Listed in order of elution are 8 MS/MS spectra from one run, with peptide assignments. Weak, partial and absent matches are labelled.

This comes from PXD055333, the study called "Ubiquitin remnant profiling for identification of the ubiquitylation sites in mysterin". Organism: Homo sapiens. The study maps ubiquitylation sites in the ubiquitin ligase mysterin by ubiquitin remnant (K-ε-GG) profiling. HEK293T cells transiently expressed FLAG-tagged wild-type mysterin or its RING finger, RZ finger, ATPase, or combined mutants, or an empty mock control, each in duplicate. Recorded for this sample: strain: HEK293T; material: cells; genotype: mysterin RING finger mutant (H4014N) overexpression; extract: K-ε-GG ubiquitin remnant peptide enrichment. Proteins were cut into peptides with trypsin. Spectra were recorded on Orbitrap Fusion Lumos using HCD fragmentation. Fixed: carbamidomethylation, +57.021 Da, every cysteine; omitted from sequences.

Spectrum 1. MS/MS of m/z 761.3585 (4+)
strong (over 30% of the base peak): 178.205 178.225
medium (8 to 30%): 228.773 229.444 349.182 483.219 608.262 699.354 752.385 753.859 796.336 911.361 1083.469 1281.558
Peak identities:
349.182,y3+
483.219,b3+
608.262,y6+
796.336,y8+
911.361,y9+
1083.469,y11+
1281.558,y13+
Ranked matches: {"[Gln->pyro-Glu]-QEK[GG]PAEKPAETPVATSPTATDSTSGDSSR": 0.85, "something unlisted": 0.15}

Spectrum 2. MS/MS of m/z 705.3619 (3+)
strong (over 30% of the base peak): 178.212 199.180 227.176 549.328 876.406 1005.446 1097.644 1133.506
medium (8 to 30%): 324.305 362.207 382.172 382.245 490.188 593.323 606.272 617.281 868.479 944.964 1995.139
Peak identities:
199.180,a2+
227.176,b2+
362.207,y3+
606.272,y5+
868.479,b7+
876.406,y8+
1005.446,y9+
1133.506,y11+
Ranked matches: {"LLAK[GG]AEQLGAEGNVDESQK": 0.90}

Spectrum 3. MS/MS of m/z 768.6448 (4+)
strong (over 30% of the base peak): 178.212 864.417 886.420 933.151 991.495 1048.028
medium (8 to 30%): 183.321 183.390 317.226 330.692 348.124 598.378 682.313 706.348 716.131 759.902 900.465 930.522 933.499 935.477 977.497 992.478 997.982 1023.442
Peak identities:
706.348,y5+
864.417,y7+
886.420,b17++
935.477,y25+++
977.497,y8+
991.495,b19++
1048.028,b20++
Ranked matches: {"LPGHAGSINEVAFHPDEPIIISASSDK[GG]R": 0.60, "something unlisted": 0.40}

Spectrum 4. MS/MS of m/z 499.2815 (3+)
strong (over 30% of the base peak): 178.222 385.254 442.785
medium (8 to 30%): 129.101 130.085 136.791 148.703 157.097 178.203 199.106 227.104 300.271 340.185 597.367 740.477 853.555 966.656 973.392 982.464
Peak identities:
340.185,int. PEL
385.254,y3+
740.477,y5+
853.555,y6+
966.656,y7+
Ranked matches: {"DGMPELLK[GG]LPLR": 0.90}

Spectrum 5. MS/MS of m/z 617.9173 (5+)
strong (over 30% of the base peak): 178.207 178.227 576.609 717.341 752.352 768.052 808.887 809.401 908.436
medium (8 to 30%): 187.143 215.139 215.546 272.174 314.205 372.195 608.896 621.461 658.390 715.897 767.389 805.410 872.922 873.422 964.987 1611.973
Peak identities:
187.143,a2+
215.139,b2+
752.352,y13++
767.389,y19+++
808.887,y14++
872.922,y15++
873.422,y15++ 13C
908.436,y16++
964.987,y17++
Ranked matches: {"LTTEEVIK[GG]ELAQIAGRPTEDEDEKEK": 0.90}

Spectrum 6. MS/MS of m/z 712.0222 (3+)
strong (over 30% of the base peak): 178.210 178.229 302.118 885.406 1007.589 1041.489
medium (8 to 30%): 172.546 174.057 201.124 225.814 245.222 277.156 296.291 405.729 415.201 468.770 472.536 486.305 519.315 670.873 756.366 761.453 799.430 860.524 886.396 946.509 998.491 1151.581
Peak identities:
756.366,y6+
799.430,b6+
885.406,y7+
946.509,b7+
1041.489,y9+
Ranked matches: {"K[GG]SLIDQFFGVEFETTMK": 0.90}

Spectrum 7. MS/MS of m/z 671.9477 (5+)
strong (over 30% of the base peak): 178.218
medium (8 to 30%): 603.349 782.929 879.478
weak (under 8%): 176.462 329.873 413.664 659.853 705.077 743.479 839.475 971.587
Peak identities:
603.349,y10++
743.479,y6+
782.929,y13++
839.475,y14++
971.587,y8+
Ranked matches: {"MSTANTDPFKDDLK[GG]IDLMPHDLITQLLR": 0.30, "MSTANTDPFK[GG]DDLKIDLMPHDLITQLLR": 0.25, "something unlisted": 0.45}
Same sequence; the site is what is uncertain.

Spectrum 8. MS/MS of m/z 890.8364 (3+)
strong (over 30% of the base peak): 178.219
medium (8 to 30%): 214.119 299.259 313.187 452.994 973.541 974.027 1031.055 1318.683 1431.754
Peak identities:
214.119,b2+
313.187,b3+
973.541,y18++
1318.683,y11+
1431.754,y12+
Ranked matches: {"VNVVSILGITGSVLAK[GG]EDGTLETLK": 0.55, "something unlisted": 0.45}